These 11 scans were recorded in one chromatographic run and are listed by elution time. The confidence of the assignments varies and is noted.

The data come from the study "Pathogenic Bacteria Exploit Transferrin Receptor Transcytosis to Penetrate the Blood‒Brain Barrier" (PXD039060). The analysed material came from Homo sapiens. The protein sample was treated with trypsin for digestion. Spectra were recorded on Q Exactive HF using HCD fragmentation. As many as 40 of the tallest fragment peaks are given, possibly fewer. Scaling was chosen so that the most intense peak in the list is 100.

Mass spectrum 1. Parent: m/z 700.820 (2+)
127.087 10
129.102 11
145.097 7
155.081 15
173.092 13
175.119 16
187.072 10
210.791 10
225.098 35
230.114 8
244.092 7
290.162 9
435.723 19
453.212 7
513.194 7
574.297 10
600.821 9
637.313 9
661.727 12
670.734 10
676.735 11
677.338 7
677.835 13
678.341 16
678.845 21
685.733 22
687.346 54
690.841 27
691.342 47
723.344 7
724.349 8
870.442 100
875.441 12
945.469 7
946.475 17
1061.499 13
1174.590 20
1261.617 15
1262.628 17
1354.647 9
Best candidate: TADGGEPAGASSPAGR (90%)
Cleavages seen: 4 of 15; Source protein: Isoform 5 of Regulator of G-protein signaling 20 (RGS20, O76081-6); Stretches of unproven order: T1-A2, D3-E6, P7-A10, S11-G15
Peaks accounted for:
127.087 10 <unassigned>
129.102 11 <unassigned>
145.097 7 <a2>
155.081 15 <b2-H2O>
173.092 13 <b2>
175.119 16 <y1>
187.072 10 <unassigned>
210.791 10 <unassigned>
225.098 35 <unassigned>
230.114 8 <unassigned>
244.092 7 <int. ADG>
290.162 9 <unassigned>
435.723 19 <y10^2+>
453.212 7 <unassigned>
513.194 7 <b6-H2O>
574.297 10 <y6>
600.821 9 <unassigned>
637.313 9 <unassigned>
661.727 12 <unassigned>
670.734 10 <unassigned>
676.735 11 <unassigned>
677.338 7 <unassigned>
677.835 13 <unassigned>
678.341 16 <unassigned>
678.845 21 <unassigned>
685.733 22 <unassigned>
687.346 54 <unassigned>
690.841 27 <unassigned>
691.342 47 <unassigned>
723.344 7 <unassigned>
724.349 8 <unassigned>
870.442 100 <y10>
875.441 12 <unassigned>
945.469 7 <unassigned>
946.475 17 <unassigned>
1061.499 13 <unassigned>
1174.590 20 <unassigned>
1261.617 15 <unassigned>
1262.628 17 <unassigned>
1354.647 9 <unassigned>

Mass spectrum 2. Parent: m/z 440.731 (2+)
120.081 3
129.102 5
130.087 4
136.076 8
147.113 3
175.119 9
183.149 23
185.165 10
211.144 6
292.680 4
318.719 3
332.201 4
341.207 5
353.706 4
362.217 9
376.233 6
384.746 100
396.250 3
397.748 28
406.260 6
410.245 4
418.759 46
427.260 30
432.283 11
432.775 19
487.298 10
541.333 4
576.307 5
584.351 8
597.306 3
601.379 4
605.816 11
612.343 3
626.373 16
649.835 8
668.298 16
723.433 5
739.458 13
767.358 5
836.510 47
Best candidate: IVNDTYR (80%); or IVSDYQR (5%)
The fragments do not clearly separate these candidates.
Peaks accounted for for the leading candidate:
120.081 3 <unassigned>
129.102 5 <unassigned>
130.087 4 <unassigned>
136.076 8 <Imm-Y>
147.113 3 <unassigned>
175.119 9 <y1>
183.149 23 <unassigned>
185.165 10 <a2>
211.144 6 <unassigned>
292.680 4 <unassigned>
318.719 3 <unassigned>
332.201 4 <unassigned>
341.207 5 <unassigned>
353.706 4 <unassigned>
362.217 9 <unassigned>
376.233 6 <unassigned>
384.746 100 <unassigned>
396.250 3 <unassigned>
397.748 28 <unassigned>
406.260 6 <unassigned>
410.245 4 <unassigned>
418.759 46 <unassigned>
427.260 30 <unassigned>
432.283 11 <unassigned>
432.775 19 <unassigned>
487.298 10 <unassigned>
541.333 4 <unassigned>
576.307 5 <unassigned>
584.351 8 <unassigned>
597.306 3 <unassigned>
601.379 4 <unassigned>
605.816 11 <unassigned>
612.343 3 <unassigned>
626.373 16 <unassigned>
649.835 8 <unassigned>
668.298 16 <y5>
723.433 5 <unassigned>
739.458 13 <unassigned>
767.358 5 <y6>
836.510 47 <unassigned>

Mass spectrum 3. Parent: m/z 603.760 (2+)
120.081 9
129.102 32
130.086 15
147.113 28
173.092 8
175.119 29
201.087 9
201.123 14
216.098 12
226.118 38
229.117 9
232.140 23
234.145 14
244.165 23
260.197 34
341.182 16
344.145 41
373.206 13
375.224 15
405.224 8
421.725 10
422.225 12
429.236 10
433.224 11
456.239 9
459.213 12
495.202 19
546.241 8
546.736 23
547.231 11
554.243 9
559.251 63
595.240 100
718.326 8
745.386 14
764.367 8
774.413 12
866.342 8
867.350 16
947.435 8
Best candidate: EMEVEESPEK (90%)
Cleavages seen: 3 of 9; Source protein: Formin-binding protein 4 (FNBP4, Q8N3X1); Stretches of unproven order: E1-V4, E5-S7, P8-E9
Peaks accounted for:
120.081 9 <unassigned>
129.102 32 <y1-H2O>
130.086 15 <y1-NH3>
147.113 28 <y1>
173.092 8 <unassigned>
175.119 29 <unassigned>
201.087 9 <unassigned>
201.123 14 <unassigned>
216.098 12 <unassigned>
226.118 38 <unassigned>
229.117 9 <unassigned>
232.140 23 <unassigned>
234.145 14 <unassigned>
244.165 23 <unassigned>
260.197 34 <unassigned>
341.182 16 <unassigned>
344.145 41 <unassigned>
373.206 13 <y3>
375.224 15 <unassigned>
405.224 8 <unassigned>
421.725 10 <unassigned>
422.225 12 <unassigned>
429.236 10 <unassigned>
433.224 11 <unassigned>
456.239 9 <unassigned>
459.213 12 <unassigned>
495.202 19 <unassigned>
546.241 8 <unassigned>
546.736 23 <unassigned>
547.231 11 <unassigned>
554.243 9 <unassigned>
559.251 63 <unassigned>
595.240 100 <parent-NH3^2+>
718.326 8 <y6>
745.386 14 <unassigned>
764.367 8 <unassigned>
774.413 12 <unassigned>
866.342 8 <unassigned>
867.350 16 <unassigned>
947.435 8 <unassigned>

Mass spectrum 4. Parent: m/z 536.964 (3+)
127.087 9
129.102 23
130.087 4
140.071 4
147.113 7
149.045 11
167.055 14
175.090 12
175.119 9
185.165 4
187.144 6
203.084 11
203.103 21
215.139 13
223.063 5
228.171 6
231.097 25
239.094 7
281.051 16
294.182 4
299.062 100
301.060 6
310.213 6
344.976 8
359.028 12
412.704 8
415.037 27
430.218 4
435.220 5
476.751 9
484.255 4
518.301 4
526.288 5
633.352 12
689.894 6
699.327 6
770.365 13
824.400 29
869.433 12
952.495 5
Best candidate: TEITIVKPQESAHR (90%)
Cleavages seen: 6 of 13; Source protein: Septin-9 (SEPTIN9, Q9UHD8); Stretches of unproven order: T1-E2, T4-I5, P8-H13
Peaks accounted for:
127.087 9 <unassigned>
129.102 23 <unassigned>
130.087 4 <unassigned>
140.071 4 <unassigned>
147.113 7 <unassigned>
149.045 11 <unassigned>
167.055 14 <unassigned>
175.090 12 <unassigned>
175.119 9 <y1>
185.165 4 <unassigned>
187.144 6 <unassigned>
203.084 11 <unassigned>
203.103 21 <a2>
215.139 13 <unassigned>
223.063 5 <unassigned>
228.171 6 <unassigned>
231.097 25 <b2>
239.094 7 <unassigned>
281.051 16 <unassigned>
294.182 4 <unassigned>
299.062 100 <unassigned>
301.060 6 <unassigned>
310.213 6 <unassigned>
344.976 8 <unassigned>
359.028 12 <unassigned>
412.704 8 <y7^2+>
415.037 27 <unassigned>
430.218 4 <unassigned>
435.220 5 <unassigned>
476.751 9 <y8^2+>
484.255 4 <unassigned>
518.301 4 <unassigned>
526.288 5 <y9^2+>
633.352 12 <y11^2+>
689.894 6 <y12^2+>
699.327 6 <unassigned>
770.365 13 <unassigned>
824.400 29 <y7>
869.433 12 <unassigned>
952.495 5 <y8>

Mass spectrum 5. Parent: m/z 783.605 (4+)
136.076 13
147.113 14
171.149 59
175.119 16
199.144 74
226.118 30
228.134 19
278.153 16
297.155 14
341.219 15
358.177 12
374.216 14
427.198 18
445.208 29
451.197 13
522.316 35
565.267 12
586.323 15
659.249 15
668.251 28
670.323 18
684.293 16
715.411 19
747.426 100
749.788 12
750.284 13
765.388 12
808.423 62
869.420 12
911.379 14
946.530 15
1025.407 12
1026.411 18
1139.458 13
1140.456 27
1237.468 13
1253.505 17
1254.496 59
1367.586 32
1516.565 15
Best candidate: EDSSGMHHENQTYPPYSPQAQPQPIHR (60%); or none of these (40%)
Peaks accounted for:
136.076 13 <Imm-Y>
147.113 14 <unassigned>
171.149 59 <unassigned>
175.119 16 <y1>
199.144 74 <unassigned>
226.118 30 <unassigned>
228.134 19 <unassigned>
278.153 16 <unassigned>
297.155 14 <int. PQA>
341.219 15 <unassigned>
358.177 12 <int. YPP>
374.216 14 <y6^2+>
427.198 18 <unassigned>
445.208 29 <int. PPYS>
451.197 13 <unassigned>
522.316 35 <y4>
565.267 12 <unassigned>
586.323 15 <y10^2+>
659.249 15 <unassigned>
668.251 28 <b12-H2O^2+>
670.323 18 <int. PPYSPQ>
684.293 16 <unassigned>
715.411 19 <unassigned>
747.426 100 <y6>
749.788 12 <b13-H2O^2+>
750.284 13 <b13-NH3^2+>
765.388 12 <unassigned>
808.423 62 <y14^2+>
869.420 12 <unassigned>
911.379 14 <unassigned>
946.530 15 <y8>
1025.407 12 <unassigned>
1026.411 18 <unassigned>
1139.458 13 <unassigned>
1140.456 27 <unassigned>
1237.468 13 <unassigned>
1253.505 17 <unassigned>
1254.496 59 <unassigned>
1367.586 32 <unassigned>
1516.565 15 <b13>

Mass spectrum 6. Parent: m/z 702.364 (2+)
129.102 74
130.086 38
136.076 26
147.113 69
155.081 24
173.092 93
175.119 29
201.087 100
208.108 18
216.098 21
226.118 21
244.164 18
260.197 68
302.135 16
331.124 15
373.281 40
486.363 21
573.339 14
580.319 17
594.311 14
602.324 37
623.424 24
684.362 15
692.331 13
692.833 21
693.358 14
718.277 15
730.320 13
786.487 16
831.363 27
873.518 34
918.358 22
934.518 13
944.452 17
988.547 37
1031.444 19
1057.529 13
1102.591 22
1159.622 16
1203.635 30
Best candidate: AETNDSYHIILK (99%)
Cleavages seen: 10 of 11; Source protein: Alpha-globin transcription factor CP2 (TFCP2, Q12800); Stretches of unproven order: A1-E2
Peaks accounted for:
129.102 74 <y1-H2O>
130.086 38 <y1-NH3>
136.076 26 <Imm-Y>
147.113 69 <y1>
155.081 24 <unassigned>
173.092 93 <a2>
175.119 29 <unassigned>
201.087 100 <b2>
208.108 18 <unassigned>
216.098 21 <int. TN>
226.118 21 <unassigned>
244.164 18 <unassigned>
260.197 68 <y2>
302.135 16 <b3>
331.124 15 <int. TND>
373.281 40 <y3>
486.363 21 <y4>
573.339 14 <unassigned>
580.319 17 <unassigned>
594.311 14 <unassigned>
602.324 37 <y10^2+>
623.424 24 <y5>
684.362 15 <unassigned>
692.331 13 <unassigned>
692.833 21 <unassigned>
693.358 14 <parent-H2O^2+>
718.277 15 <unassigned>
730.320 13 <unassigned>
786.487 16 <y6>
831.363 27 <unassigned>
873.518 34 <y7>
918.358 22 <b8>
934.518 13 <unassigned>
944.452 17 <unassigned>
988.547 37 <y8>
1031.444 19 <b9>
1057.529 13 <unassigned>
1102.591 22 <y9>
1159.622 16 <unassigned>
1203.635 30 <y10>

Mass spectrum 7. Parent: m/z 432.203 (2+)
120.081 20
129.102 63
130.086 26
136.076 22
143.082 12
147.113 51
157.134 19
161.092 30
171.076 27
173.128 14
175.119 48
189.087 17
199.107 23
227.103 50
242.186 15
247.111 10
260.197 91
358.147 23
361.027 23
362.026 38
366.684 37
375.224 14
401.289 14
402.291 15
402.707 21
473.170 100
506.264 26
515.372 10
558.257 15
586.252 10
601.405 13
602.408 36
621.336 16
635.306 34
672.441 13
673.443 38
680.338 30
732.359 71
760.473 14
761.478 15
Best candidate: MPEMDLK (99%)
Cleavages seen: 6 of 6; Source protein: Protein AHNAK2 (AHNAK2, Q8IVF2); Stretches of unproven order: none
Peaks accounted for:
120.081 20 <unassigned>
129.102 63 <y1-H2O>
130.086 26 <y1-NH3>
136.076 22 <unassigned>
143.082 12 <unassigned>
147.113 51 <y1>
157.134 19 <unassigned>
161.092 30 <unassigned>
171.076 27 <unassigned>
173.128 14 <unassigned>
175.119 48 <unassigned>
189.087 17 <unassigned>
199.107 23 <unassigned>
227.103 50 <unassigned>
242.186 15 <y2-H2O>
247.111 10 <unassigned>
260.197 91 <y2>
358.147 23 <b3>
361.027 23 <unassigned>
362.026 38 <unassigned>
366.684 37 <y6^2+>
375.224 14 <y3>
401.289 14 <unassigned>
402.291 15 <unassigned>
402.707 21 <unassigned>
473.170 100 <int. PEMD>
506.264 26 <y4>
515.372 10 <unassigned>
558.257 15 <unassigned>
586.252 10 <int. PEMDL>
601.405 13 <unassigned>
602.408 36 <unassigned>
621.336 16 <unassigned>
635.306 34 <y5>
672.441 13 <unassigned>
673.443 38 <unassigned>
680.338 30 <unassigned>
732.359 71 <y6>
760.473 14 <unassigned>
761.478 15 <unassigned>

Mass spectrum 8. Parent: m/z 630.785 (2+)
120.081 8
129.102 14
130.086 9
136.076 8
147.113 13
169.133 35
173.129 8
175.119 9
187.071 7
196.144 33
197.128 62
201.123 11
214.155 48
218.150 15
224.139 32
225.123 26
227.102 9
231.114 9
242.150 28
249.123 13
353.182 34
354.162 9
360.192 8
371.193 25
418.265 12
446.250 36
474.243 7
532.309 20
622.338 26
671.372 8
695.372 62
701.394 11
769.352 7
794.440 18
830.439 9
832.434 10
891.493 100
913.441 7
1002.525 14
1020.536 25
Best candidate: EFSQSFDAAMK (60%); or none of these (40%)
Peaks accounted for:
120.081 8 <Imm-F>
129.102 14 <y1-H2O>
130.086 9 <y1-NH3>
136.076 8 <unassigned>
147.113 13 <y1>
169.133 35 <unassigned>
173.129 8 <unassigned>
175.119 9 <unassigned>
187.071 7 <unassigned>
196.144 33 <unassigned>
197.128 62 <unassigned>
201.123 11 <unassigned>
214.155 48 <unassigned>
218.150 15 <unassigned>
224.139 32 <unassigned>
225.123 26 <unassigned>
227.102 9 <unassigned>
231.114 9 <unassigned>
242.150 28 <unassigned>
249.123 13 <a2>
353.182 34 <unassigned>
354.162 9 <unassigned>
360.192 8 <unassigned>
371.193 25 <unassigned>
418.265 12 <unassigned>
446.250 36 <unassigned>
474.243 7 <unassigned>
532.309 20 <unassigned>
622.338 26 <unassigned>
671.372 8 <unassigned>
695.372 62 <unassigned>
701.394 11 <unassigned>
769.352 7 <y7>
794.440 18 <unassigned>
830.439 9 <unassigned>
832.434 10 <unassigned>
891.493 100 <unassigned>
913.441 7 <unassigned>
1002.525 14 <unassigned>
1020.536 25 <unassigned>

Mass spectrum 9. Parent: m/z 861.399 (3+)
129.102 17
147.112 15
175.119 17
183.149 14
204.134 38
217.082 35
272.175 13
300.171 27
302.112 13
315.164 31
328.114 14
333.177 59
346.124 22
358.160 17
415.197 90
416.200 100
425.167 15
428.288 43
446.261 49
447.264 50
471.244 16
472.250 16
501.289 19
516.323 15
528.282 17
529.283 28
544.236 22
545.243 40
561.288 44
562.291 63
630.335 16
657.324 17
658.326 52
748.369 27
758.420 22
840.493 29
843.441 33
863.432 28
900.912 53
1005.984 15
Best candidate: EPSEEPLPMETEEEDPKEEPIK (60%); or none of these (40%)
Peaks accounted for:
129.102 17 <y1-H2O>
147.112 15 <y1>
175.119 17 <unassigned>
183.149 14 <unassigned>
204.134 38 <unassigned>
217.082 35 <unassigned>
272.175 13 <unassigned>
300.171 27 <unassigned>
302.112 13 <unassigned>
315.164 31 <unassigned>
328.114 14 <unassigned>
333.177 59 <unassigned>
346.124 22 <unassigned>
358.160 17 <unassigned>
415.197 90 <unassigned>
416.200 100 <unassigned>
425.167 15 <b4-H2O>
428.288 43 <unassigned>
446.261 49 <unassigned>
447.264 50 <unassigned>
471.244 16 <unassigned>
472.250 16 <unassigned>
501.289 19 <unassigned>
516.323 15 <unassigned>
528.282 17 <unassigned>
529.283 28 <unassigned>
544.236 22 <unassigned>
545.243 40 <unassigned>
561.288 44 <unassigned>
562.291 63 <unassigned>
630.335 16 <unassigned>
657.324 17 <unassigned>
658.326 52 <unassigned>
748.369 27 <unassigned>
758.420 22 <unassigned>
840.493 29 <y7>
843.441 33 <unassigned>
863.432 28 <unassigned>
900.912 53 <y15^2+>
1005.984 15 <y17^2+>

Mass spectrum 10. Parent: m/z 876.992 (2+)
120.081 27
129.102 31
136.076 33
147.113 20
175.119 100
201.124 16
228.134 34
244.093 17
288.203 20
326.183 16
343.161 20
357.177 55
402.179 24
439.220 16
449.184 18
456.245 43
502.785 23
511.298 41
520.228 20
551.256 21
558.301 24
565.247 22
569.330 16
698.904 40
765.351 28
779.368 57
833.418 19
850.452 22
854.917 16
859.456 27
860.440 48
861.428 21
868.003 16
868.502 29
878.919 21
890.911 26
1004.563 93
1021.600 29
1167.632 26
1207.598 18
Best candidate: LNEVLYPPLRPSQAR (99%)
Cleavages seen: 7 of 14; Source protein: 1-phosphatidylinositol 4,5-bisphosphate phosphodiesterase beta-3 (PLCB3, Q01970); Stretches of unproven order: L1-N2, P7-R10, P11-A14
Peaks accounted for:
120.081 27 <unassigned>
129.102 31 <unassigned>
136.076 33 <Imm-Y>
147.113 20 <unassigned>
175.119 100 <y1>
201.124 16 <unassigned>
228.134 34 <b2>
244.093 17 <int. NE>
288.203 20 <unassigned>
326.183 16 <unassigned>
343.161 20 <int. NEV>
357.177 55 <b3>
402.179 24 <unassigned>
439.220 16 <b4-NH3>
449.184 18 <unassigned>
456.245 43 <b4>
502.785 23 <y9-NH3^2+>
511.298 41 <y9^2+>
520.228 20 <unassigned>
551.256 21 <unassigned>
558.301 24 <y5>
565.247 22 <unassigned>
569.330 16 <b5>
698.904 40 <y12^2+>
765.351 28 <unassigned>
779.368 57 <unassigned>
833.418 19 <unassigned>
850.452 22 <unassigned>
854.917 16 <unassigned>
859.456 27 <unassigned>
860.440 48 <unassigned>
861.428 21 <unassigned>
868.003 16 <unassigned>
868.502 29 <unassigned>
878.919 21 <unassigned>
890.911 26 <unassigned>
1004.563 93 <y9-NH3>
1021.600 29 <y9>
1167.632 26 <y10-NH3>
1207.598 18 <unassigned>

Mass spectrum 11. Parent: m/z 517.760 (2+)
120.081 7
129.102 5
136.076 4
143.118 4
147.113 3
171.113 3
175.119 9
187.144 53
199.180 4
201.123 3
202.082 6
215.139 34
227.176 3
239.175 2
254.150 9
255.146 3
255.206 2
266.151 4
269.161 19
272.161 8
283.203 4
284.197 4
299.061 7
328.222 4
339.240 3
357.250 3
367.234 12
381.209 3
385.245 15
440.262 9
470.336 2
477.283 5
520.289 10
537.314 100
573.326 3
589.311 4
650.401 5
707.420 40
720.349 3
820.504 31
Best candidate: SNIMWLDR (90%)
Cleavages seen: 4 of 7; Source protein: Immunoglobulin superfamily member 3 (IGSF3, O75054); Stretches of unproven order: S1-N2, W5-D7
Peaks accounted for:
120.081 7 <unassigned>
129.102 5 <unassigned>
136.076 4 <unassigned>
143.118 4 <unassigned>
147.113 3 <unassigned>
171.113 3 <unassigned>
175.119 9 <y1>
187.144 53 <unassigned>
199.180 4 <unassigned>
201.123 3 <unassigned>
202.082 6 <b2>
215.139 34 <unassigned>
227.176 3 <unassigned>
239.175 2 <unassigned>
254.150 9 <unassigned>
255.146 3 <unassigned>
255.206 2 <unassigned>
266.151 4 <unassigned>
269.161 19 <unassigned>
272.161 8 <unassigned>
283.203 4 <unassigned>
284.197 4 <unassigned>
299.061 7 <unassigned>
328.222 4 <unassigned>
339.240 3 <unassigned>
357.250 3 <unassigned>
367.234 12 <unassigned>
381.209 3 <unassigned>
385.245 15 <unassigned>
440.262 9 <unassigned>
470.336 2 <unassigned>
477.283 5 <unassigned>
520.289 10 <unassigned>
537.314 100 <unassigned>
573.326 3 <unassigned>
589.311 4 <y4>
650.401 5 <unassigned>
707.420 40 <unassigned>
720.349 3 <y5>
820.504 31 <unassigned>